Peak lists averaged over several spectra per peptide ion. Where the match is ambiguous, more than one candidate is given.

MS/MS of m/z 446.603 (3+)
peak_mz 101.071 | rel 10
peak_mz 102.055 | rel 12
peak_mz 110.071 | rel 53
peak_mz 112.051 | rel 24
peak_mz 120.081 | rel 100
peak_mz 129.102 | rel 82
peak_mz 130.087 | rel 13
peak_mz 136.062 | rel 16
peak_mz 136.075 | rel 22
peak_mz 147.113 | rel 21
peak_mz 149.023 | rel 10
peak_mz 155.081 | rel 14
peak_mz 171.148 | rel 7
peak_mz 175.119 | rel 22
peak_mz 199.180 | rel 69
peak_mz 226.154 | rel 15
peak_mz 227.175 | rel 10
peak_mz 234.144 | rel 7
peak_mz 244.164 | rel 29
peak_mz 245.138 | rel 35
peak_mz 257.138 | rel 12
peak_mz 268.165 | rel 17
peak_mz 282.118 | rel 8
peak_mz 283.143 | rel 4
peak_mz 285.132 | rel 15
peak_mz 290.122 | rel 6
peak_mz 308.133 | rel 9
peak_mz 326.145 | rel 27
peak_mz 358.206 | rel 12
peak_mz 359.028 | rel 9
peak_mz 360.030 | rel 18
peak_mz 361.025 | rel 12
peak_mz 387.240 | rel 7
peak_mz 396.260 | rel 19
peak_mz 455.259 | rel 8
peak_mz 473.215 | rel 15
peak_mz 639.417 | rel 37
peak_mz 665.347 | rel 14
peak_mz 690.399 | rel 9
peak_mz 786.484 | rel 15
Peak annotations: 147.113 is y1+; 244.164 is y2+; 639.417 is y6+; 786.484 is y7+; 227.175 is b2+; 129.102 is y1-H2O+; 130.087 is y1-NH3+; 226.154 is y2-H2O+; 199.180 is a2+; 155.081 is internal PG; 257.138 is internal HF-CO; 268.165 is internal PGI; 285.132 is internal HF; 308.133 is internal STH-H2O; 326.145 is internal STH; 396.260 is internal PGIK; 473.215 is internal STHF; 110.071 is H immonium; 120.081 is F immonium
Peptide: LISTHFPGIKPK, high, 90%
Formula: C64H104N16O15; Share of listed intensity explained: 68%; Cleavages seen: 5 of 11

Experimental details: Taxon: Mus musculus. The spectra were recorded with HCD fragmentation.